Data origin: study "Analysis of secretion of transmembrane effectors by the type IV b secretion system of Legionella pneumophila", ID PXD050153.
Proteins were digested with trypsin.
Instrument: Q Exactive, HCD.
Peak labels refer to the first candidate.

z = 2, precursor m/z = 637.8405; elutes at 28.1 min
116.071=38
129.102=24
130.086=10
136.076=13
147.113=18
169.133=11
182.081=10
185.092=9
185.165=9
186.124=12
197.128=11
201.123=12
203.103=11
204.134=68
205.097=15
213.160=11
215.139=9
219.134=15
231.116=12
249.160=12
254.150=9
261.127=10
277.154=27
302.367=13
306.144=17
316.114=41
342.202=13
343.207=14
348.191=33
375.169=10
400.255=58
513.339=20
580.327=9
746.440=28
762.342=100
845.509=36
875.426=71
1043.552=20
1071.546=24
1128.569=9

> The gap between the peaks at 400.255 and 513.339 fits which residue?
The two peaks differ by 113.084; this matches leucine or isoleucine (L/I), residue mass 113.084.

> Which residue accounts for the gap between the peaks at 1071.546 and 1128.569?
The gap comes to 57.023. The residue that fits is glycine (G), residue mass 57.021.

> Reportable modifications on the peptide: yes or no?
The answer is no.

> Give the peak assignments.
y1 +K 147.113
y2 +G 204.134
y4 +PV 400.255
y5 +I 513.339
y10^2 580.327
b6 762.342
b7 +I 875.426
b9 +PV 1071.546
b10 +G 1128.569
y1-H2O 129.102
y1-NH3 130.086
y2-H2O 186.124
a3 343.207
a9 1043.552
internal PV-CO 169.133
internal PV 197.128
internal PVG 254.150

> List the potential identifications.
1) DRVEFDIPVGK (prob. 98%)

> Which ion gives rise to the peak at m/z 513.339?
m/z 513.339 represents y5, namely the last 5 residues (IPVGK), charge 1+.

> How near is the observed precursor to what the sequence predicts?
The error is -0.2 ppm relative to the theoretical m/z of 637.8406.